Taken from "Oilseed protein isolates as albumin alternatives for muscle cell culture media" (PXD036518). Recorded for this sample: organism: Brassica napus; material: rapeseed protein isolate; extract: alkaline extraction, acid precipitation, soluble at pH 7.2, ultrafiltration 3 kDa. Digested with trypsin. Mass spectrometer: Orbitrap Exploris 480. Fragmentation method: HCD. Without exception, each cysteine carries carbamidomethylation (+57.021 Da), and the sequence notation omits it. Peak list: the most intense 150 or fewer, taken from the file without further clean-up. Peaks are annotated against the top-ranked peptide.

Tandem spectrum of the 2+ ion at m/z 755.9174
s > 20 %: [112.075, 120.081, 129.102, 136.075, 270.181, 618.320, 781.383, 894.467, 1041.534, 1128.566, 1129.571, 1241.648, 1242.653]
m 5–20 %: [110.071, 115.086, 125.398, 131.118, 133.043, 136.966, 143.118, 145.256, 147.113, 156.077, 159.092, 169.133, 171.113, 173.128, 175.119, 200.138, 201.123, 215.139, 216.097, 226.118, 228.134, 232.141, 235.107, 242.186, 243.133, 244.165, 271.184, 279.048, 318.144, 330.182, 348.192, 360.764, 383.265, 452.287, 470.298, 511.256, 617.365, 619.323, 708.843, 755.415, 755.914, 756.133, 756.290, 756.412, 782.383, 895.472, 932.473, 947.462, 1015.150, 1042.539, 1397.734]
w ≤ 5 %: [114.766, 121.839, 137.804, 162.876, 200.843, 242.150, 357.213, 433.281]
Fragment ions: b2 270.181, y11 1241.648, y10 1128.566, y6 618.320, y7 781.383, y8 894.467, imm. F 120.081, y9 1041.534, imm. Y 136.075, y11+i 1242.653, y10+i 1129.571, y1 175.119, b3 383.265, b5 617.365, y6+i 619.323, a2 242.186, int. LSF 348.192, b4-H2O 452.287, b2+i 271.184, y7+i 782.383, int. LSF-H2O 330.182, int. LS 201.123, int. SF 235.107, y9+i 1042.539, precursor(2+) 755.914, b4 470.298, precursor(2+)+i 756.412, y2 232.141, int. SFLY 511.256, y12 1397.734, y8+i 895.472, int. LS-CO 173.128, b6-NH3(2+) 357.213
Rank 1: IK(fo)LSFLYPSTTGR (confidence 85%) or something unlisted (confidence 15%)
Elemental formula: C70H111N17O20 | Precursor mass error: +0.7 ppm | Intensity explained: 71% | Bond coverage: 9 of 12 | Residues the ladder does not order: P8-T11